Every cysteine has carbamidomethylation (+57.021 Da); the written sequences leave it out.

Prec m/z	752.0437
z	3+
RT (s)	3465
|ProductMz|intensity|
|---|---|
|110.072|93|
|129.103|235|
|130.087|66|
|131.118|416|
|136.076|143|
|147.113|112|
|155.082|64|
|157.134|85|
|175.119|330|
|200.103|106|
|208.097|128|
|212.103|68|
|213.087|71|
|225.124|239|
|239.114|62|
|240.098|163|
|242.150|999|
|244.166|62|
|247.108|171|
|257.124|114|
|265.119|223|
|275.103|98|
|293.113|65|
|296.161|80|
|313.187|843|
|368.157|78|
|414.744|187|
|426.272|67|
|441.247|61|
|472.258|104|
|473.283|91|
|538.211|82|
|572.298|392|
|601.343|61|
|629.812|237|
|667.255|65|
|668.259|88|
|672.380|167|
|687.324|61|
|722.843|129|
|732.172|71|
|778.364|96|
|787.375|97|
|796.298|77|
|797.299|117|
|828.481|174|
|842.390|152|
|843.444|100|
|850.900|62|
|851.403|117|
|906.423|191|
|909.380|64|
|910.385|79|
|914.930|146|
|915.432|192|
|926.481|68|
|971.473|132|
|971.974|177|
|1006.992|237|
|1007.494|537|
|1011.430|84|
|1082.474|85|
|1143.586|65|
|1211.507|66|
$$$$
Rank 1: IQALQQQADDAEDRAQGLQR
Certainty: 99%
Other possibilities: n/a
Formula: C91H152N32O35; Theoretical neutral mass: 2253.1098 Da; Precursor error: -0.2 ppm; Matched intensity: 66%; Backbone bonds with an ion: 14 of 19; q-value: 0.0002; Protein match: Tropomyosin alpha-4 chain (Tpm4, Q6IRU2); Location: 14-33; Neutral mass: 2253.109 Da; Residues the ladder does not order: I1-Q2, A11-E12, G17-Q19
Ions assigned:
m/z 175.119: y1
m/z 473.283: y4
m/z 601.343: y5
m/z 672.380: y6
m/z 828.481: y7
m/z 414.744: y7^2
m/z 472.258: y8^2
m/z 1143.586: y10
m/z 572.298: y10^2
m/z 629.812: y11^2
m/z 687.324: y12^2
m/z 722.843: y13^2
m/z 850.900: y15^2
m/z 914.930: y16^2
m/z 971.473: y17^2
m/z 1006.992: y18^2
m/z 242.150: b2
m/z 313.187: b3
m/z 426.272: b4
m/z 926.481: y8-17
m/z 778.364: y14-17^2
m/z 842.390: y15-17^2
m/z 906.423: y16-17^2
m/z 225.124: b2-17
m/z 296.161: b3-17
m/z 200.103: internal QA
m/z 257.124: internal QQ
m/z 441.247: internal QALQ
m/z 851.403: y15^2 13C
m/z 915.432: y16^2 13C
m/z 971.974: y17^2 13C
m/z 1007.494: y18^2 13C

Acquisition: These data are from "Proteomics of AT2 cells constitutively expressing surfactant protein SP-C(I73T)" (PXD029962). Sample origin: Mus musculus. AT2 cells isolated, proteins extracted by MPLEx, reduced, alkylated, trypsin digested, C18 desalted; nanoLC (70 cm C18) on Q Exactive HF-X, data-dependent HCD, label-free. Sample details: strain: C57BL/6J; material: isolated lung alveolar type 2 cells; genotype: Sftpc I73T knock-in with Emc3 deletion in AT2 cells (I73T/CreERT;Emc3 flox/flox). Enzymatic digestion was performed using trypsin. Fragmentation was done with HCD.